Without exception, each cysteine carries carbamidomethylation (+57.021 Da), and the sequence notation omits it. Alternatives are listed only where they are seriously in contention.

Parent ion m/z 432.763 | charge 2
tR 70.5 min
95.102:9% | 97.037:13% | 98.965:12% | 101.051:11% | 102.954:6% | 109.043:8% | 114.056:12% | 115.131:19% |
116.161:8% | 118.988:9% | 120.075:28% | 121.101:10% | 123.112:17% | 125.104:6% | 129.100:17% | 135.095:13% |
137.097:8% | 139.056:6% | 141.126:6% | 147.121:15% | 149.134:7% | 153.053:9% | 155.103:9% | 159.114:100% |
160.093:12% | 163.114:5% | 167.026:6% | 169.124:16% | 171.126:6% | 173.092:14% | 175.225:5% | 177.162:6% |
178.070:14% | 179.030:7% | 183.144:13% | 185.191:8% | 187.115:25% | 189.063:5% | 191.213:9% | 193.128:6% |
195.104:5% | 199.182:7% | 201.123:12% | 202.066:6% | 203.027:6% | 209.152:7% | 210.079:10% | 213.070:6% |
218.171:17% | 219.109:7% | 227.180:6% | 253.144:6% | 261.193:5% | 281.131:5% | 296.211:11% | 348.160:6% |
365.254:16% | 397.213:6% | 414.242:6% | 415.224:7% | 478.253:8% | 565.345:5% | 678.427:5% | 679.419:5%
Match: SVISLFAK
P(correct): 30%
Could also be: SVLSLFAK [30%]; something unlisted [40%]
Observed mass: 863.511 Da
Ion assignments (top candidate): 565.35 = y5 | 678.43 = y6 +I | 187.12 = b2 +SV | 129.10 = y1-H2O | 201.12 = y2-NH3 | 159.11 = a2

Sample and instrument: The digest was prepared with trypsin. MS2 fragmentation method: HCD.